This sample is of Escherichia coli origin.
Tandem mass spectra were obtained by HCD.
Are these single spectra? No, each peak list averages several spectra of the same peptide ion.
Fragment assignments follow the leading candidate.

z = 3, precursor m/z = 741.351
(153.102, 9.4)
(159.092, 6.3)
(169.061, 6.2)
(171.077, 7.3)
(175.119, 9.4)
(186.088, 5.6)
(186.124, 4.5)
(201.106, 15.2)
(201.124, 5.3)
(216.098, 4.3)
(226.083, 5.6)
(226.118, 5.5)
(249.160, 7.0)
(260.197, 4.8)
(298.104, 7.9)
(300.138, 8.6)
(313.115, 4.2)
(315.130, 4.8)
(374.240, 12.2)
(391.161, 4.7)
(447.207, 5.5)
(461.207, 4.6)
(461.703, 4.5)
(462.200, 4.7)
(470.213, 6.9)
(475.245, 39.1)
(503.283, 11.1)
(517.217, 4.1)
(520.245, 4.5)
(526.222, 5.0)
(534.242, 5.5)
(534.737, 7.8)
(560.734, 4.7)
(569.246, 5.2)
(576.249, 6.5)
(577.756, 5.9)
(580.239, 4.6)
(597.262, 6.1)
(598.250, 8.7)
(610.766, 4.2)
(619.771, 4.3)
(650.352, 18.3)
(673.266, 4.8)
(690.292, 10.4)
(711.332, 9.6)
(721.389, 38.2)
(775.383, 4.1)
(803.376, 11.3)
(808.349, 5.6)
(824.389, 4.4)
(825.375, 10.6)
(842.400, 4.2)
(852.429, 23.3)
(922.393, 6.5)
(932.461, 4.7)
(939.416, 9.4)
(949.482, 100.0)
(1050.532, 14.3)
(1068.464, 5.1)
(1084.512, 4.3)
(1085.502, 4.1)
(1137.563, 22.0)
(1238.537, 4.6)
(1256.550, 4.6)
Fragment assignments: 260.197 = y2 | 374.240 = y3 | 503.283 = y4 | 650.352 = y5 | 721.389 = y6 | 852.429 = y7 | 949.482 = y8 | 475.245 = y8^2+ | 1050.532 = y9 | 1137.563 = y10 | 186.088 = b2 | 315.130 = b3 | 842.400 = b8 | 932.461 = y8-17 | 169.061 = b2-17 | 298.104 = b3-17 | 597.262 = b6-18 | 598.250 = b6-17 | 711.332 = b7-17 | 824.389 = b8-18 | 825.375 = b8-17 | 939.416 = b9-17 | 470.213 = b9-17^2+ | 1068.464 = b10-17 | 534.242 = b10-18^2+ | 534.737 = b10-17^2+ | 577.756 = b11-18^2+ | 1256.550 = b12-17 | 186.124 = GK internal | 300.138 = PMA internal | 391.161 = FEN internal | 447.207 = PMAF internal | 462.200 = AFEN internal | 576.249 = PMAFE internal | 690.292 = PMAFEN internal
Best match: QGEGKDLNNESTPMAFENIK (almost certain)
Elemental formula: C93H148N26O35S
Calculated mass: 2221.0321 Da
Matched intensity: 72%
Backbone bonds with an ion: 12 of 19
From protein: Uncharacterized lipoprotein YdcL (ydcL, P64451)
Order not fixed by the main ion series: Q1-G2, G4-N8, N9-E10, I19-K20